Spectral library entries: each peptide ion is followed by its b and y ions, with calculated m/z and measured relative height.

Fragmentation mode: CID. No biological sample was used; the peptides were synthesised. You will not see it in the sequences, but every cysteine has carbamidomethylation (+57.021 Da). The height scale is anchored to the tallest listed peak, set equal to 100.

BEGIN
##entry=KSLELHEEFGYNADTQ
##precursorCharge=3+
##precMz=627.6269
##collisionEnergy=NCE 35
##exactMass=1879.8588
|M/Z|INTENSITY|Ion|
|---:|---:|---:|
|867.902|100|b15(2+)|
|817.378|38|b14(2+)|
|759.865|24|b13(2+)|
|724.346|16|b12(2+)|
|667.325|10|b11(2+)|
|876.889|7|y15(2+)|
|557.282|7|b9(2+)|
|483.748|4|b8(2+)|
|248.124|4|y2|
|585.793|4|b10(2+)|
|966.489|4|b8|
|571.345|3|b5|
|548.231|2|y5|
|708.404|2|b6|
|419.227|2|b7(2+)|
|363.151|2|y3|
|768.316|1|y7|
|458.261|1|b4|
|712.310|1|y12(2+)|
|776.831|1|y13(2+)|
|434.188|1|y4|
|833.373|1|y14(2+)|
|354.706|1|b6(2+)|
|711.294|1|y6|
|915.384|1|y8|
|329.218|1|b3|
|216.134|1|b2|
|1113.557|1|b9|
|286.176|1|b5(2+)|
|655.768|1|y11(2+)|
|1044.427|1|y9|
|1170.579|1|b10|
|1333.642|1|b11|
|1173.469|1|y10|
|1423.612|1|y12|
|1518.722|1|b13|
END

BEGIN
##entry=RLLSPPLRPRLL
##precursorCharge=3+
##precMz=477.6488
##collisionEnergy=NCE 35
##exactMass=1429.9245
|M/Z|INTENSITY|Ion|
|---:|---:|---:|
|581.377|100|y10(2+)|
|637.919|94|y11(2+)|
|470.309|87|b4|
|498.340|74|y4|
|467.303|43|b8(2+)|
|524.835|35|y9(2+)|
|270.192|19|b2|
|383.277|15|b3|
|593.880|13|b10(2+)|
|650.422|12|b11(2+)|
|284.184|11|b5(2+)|
|777.498|9|b7|
|332.711|8|b6(2+)|
|481.319|7|y8(2+)|
|401.287|7|y3|
|384.266|6|y6(2+)|
|249.674|6|y4(2+)|
|245.186|5|y2|
|567.361|4|b5|
|327.724|3|y5(2+)|
|389.253|3|b7(2+)|
|201.147|2|y3(2+)|
|515.830|2|b9(2+)|
|961.631|2|y8|
|654.441|2|y5|
|664.414|1|b6|
|864.578|1|y7|
|767.525|1|y6|
|1048.663|1|y9|
|192.142|1|b3(2+)|
|1161.747|1|y10|
|1030.652|1|b9|
END

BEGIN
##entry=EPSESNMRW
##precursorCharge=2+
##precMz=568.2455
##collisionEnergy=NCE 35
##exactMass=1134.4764
|M/Z|INTENSITY|Ion|
|---:|---:|---:|
|693.314|100|y5|
|361.198|77|y2|
|205.097|60|y1|
|455.198|51|y7(2+)|
|606.282|47|y4|
|492.239|45|y3|
|931.394|18|b8|
|822.356|11|y6|
|909.388|10|y7|
|466.201|10|b8(2+)|
|503.724|7|y8(2+)|
|443.177|4|b4|
|530.209|4|b5|
|644.252|3|b6|
|347.160|2|y5(2+)|
|227.103|2|b2|
|1006.441|2|y8|
|775.293|1|b7|
|314.135|1|b3|
END

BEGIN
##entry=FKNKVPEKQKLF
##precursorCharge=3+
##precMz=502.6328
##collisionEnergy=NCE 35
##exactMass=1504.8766
|M/Z|INTENSITY|Ion|
|---:|---:|---:|
|615.864|100|y10(2+)|
|445.261|67|y7(2+)|
|889.514|37|y7|
|670.906|32|b11(2+)|
|614.364|19|b10(2+)|
|679.911|17|y11(2+)|
|309.192|17|b5(2+)|
|276.171|16|b2|
|617.377|15|b5|
|558.842|12|y9(2+)|
|663.419|11|y5|
|518.309|10|b4|
|486.287|9|b8(2+)|
|279.170|9|y2|
|494.795|8|y8(2+)|
|166.086|8|y1|
|422.240|6|b7(2+)|
|535.324|6|y4|
|332.213|5|y5(2+)|
|390.214|5|b3|
|988.583|5|y8|
|407.265|4|y3|
|550.317|4|b9(2+)|
|792.461|3|y6|
|357.719|2|b6(2+)|
|843.472|2|b7|
|396.734|1|y6(2+)|
|971.567|1|b8|
|714.430|1|b6|
|1116.678|1|y9|
|268.166|1|y4(2+)|
|1099.626|1|b9|
|204.136|1|y3(2+)|
END

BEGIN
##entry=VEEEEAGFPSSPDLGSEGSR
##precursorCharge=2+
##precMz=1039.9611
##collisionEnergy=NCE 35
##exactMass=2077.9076
|M/Z|INTENSITY|Ion|
|---:|---:|---:|
|1188.549|100|y12|
|891.373|33|b8|
|917.432|19|y9|
|1392.639|11|y14|
|1004.464|7|y10|
|1335.618|6|y13|
|744.305|5|b7|
|1162.490|5|b11|
|1463.676|4|y15|
|592.269|4|y6|
|705.353|4|y7|
|1091.496|3|y11|
|687.283|2|b6|
|1487.654|2|b14|
|925.906|2|y18(2+)|
|1075.458|2|b10|
|616.246|2|b5|
|1374.570|1|b13|
|820.380|1|y8|
|988.426|1|b9|
|1592.719|1|y16|
|487.203|1|b4|
|535.247|1|y5|
|861.384|1|y17(2+)|
|1760.750|1|b17|
|448.215|1|y4|
|358.161|1|b3|
|319.172|1|y3|
|1544.675|1|b15|
|1904.803|1|b19|
|1631.707|1|b16|
|796.863|1|y16(2+)|
|594.778|1|y12(2+)|
|1817.771|1|b18|
|1721.761|1|y17|
|668.312|1|y13(2+)|
|1259.543|1|b12|
|732.342|1|y15(2+)|
|696.823|1|y14(2+)|
|1850.804|1|y18|
|546.252|1|y11(2+)|
END

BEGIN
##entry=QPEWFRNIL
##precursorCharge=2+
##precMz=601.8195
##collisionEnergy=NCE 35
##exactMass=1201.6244
|M/Z|INTENSITY|Ion|
|---:|---:|---:|
|662.398|100|y5|
|515.330|78|y4|
|536.272|41|b8(2+)|
|848.478|25|y6|
|977.520|12|y7|
|489.264|9|y7(2+)|
|245.186|8|y2|
|479.730|7|b7(2+)|
|424.742|6|y6(2+)|
|359.229|4|y3|
|355.161|2|b3|
|958.453|2|b7|
|541.241|2|b4|
|844.410|1|b6|
|226.119|1|b2|
|1071.537|1|b8|
|688.309|1|b5|
|1074.573|1|y8|
END

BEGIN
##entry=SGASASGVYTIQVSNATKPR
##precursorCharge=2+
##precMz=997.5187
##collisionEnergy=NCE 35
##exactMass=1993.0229
|M/Z|INTENSITY|Ion|
|---:|---:|---:|
|1377.749|100|y12|
|1214.685|62|y11|
|773.426|61|y7|
|872.495|38|y8|
|1113.637|37|y10|
|810.939|21|y15(2+)|
|889.973|17|y17(2+)|
|1533.838|17|y14|
|686.394|14|y6|
|846.457|13|y16(2+)|
|1620.870|13|y15|
|1476.817|12|y13|
|767.423|12|y14(2+)|
|1722.866|10|b18|
|1221.611|9|b13|
|572.352|8|y5|
|501.314|8|y4|
|617.289|8|b8|
|925.492|7|y18(2+)|
|1000.553|7|y9|
|881.400|6|b10|
|780.352|6|b9|
|400.267|6|y3|
|1493.723|5|b16|
|1122.543|5|b12|
|738.912|4|y13(2+)|
|1594.771|3|b17|
|689.378|3|y12(2+)|
|1308.643|2|b14|
|374.167|2|b5|
|518.221|2|b7|
|1422.686|2|b15|
|1691.907|2|y16|
|954.003|2|y19(2+)|
|607.846|1|y11(2+)|
|461.199|1|b6|
|1819.918|1|b19|
|303.130|1|b4|
|861.936|1|b18(2+)|
|1778.940|1|y17|
|557.322|1|y10(2+)|
|910.463|1|b19(2+)|
|1849.977|1|y18|
END

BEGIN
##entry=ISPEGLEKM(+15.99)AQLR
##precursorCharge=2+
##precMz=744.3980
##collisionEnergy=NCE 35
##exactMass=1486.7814
|M/Z|INTENSITY|Ion|
|---:|---:|---:|
|644.340|100|y11(2+)|
|726.367|24|b7|
|687.856|17|y12(2+)|
|531.292|8|y9(2+)|
|891.472|7|y7|
|1061.577|7|y9|
|762.429|7|y6|
|634.334|4|y5|
|487.299|3|y4|
|1287.673|3|y11|
|597.324|2|b6|
|484.240|2|b5|
|1313.677|2|b12|
|1004.556|2|y8|
|1200.593|2|b11|
|288.203|2|y2|
|416.262|2|y3|
|1001.497|1|b9|
|854.462|1|b8|
|1190.620|1|y10|
|427.219|1|b4|
|427.735|1|b8(2+)|
|657.342|1|b12(2+)|
|502.781|1|y8(2+)|
|1072.534|1|b10|
|501.252|1|b9(2+)|
|536.771|1|b10(2+)|
|298.176|1|b3|
END

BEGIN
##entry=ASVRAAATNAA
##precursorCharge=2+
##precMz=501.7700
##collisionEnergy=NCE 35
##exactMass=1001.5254
|M/Z|INTENSITY|Ion|
|---:|---:|---:|
|457.246|100|b10(2+)|
|627.357|21|b7|
|421.728|18|b9(2+)|
|556.320|16|b6|
|728.405|14|b8|
|842.448|11|b9|
|376.183|9|y4|
|447.220|8|y5|
|422.735|6|y9(2+)|
|485.283|4|b5|
|275.135|4|y3|
|414.246|4|b4|
|161.092|2|y2|
|466.251|2|y10(2+)|
|589.294|1|y7|
|258.145|1|b3|
|745.395|1|y8|
|844.464|1|y9|
|518.257|1|y6|
|364.706|1|b8(2+)|
|913.485|1|b10|
|243.145|1|b5(2+)|
|159.076|1|b2|
|314.182|1|b7(2+)|
|373.201|1|y8(2+)|
|931.496|1|y10|
|278.664|1|b6(2+)|
END